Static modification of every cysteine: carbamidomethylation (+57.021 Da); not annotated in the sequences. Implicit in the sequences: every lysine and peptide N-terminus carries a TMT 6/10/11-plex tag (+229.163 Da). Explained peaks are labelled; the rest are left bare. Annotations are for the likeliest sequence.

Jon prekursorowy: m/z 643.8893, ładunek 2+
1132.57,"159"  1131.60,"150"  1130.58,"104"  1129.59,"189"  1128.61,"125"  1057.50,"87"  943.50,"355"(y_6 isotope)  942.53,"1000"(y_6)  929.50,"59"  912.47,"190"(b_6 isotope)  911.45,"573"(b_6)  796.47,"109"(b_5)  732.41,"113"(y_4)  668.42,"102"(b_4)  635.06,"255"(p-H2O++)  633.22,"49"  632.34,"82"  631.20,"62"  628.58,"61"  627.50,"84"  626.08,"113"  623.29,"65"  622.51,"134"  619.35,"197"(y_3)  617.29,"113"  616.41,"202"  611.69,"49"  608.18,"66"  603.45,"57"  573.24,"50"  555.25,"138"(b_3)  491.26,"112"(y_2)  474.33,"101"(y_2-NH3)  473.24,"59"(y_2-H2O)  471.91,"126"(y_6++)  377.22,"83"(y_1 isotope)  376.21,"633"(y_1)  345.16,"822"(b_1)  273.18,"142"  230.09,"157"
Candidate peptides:
1. DPLLQDK (prob. 0.98)
Mods: only the fixed ones; Chemical formula: C52[13C]8H101N11[15N]2O17; Monoisotopic mass: 1285.7647 Da; Backbone bonds with an ion: 5 of 6; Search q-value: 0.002; Protein match: Transmembrane glycoprotein NMB (Gpnmb, Q99P91); Protein positions: 564-570; Organism: Mus musculus; Measured neutral mass: 1285.764 Da; Order taken from the database: P2-L3

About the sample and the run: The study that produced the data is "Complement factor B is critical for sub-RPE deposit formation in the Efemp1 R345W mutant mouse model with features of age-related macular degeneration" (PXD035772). Material from Mus musculus was analysed. The protease here was trypsin. Measured on Orbitrap Fusion Lumos (CID). The fragment scans are low resolution (about ±0.5 m/z).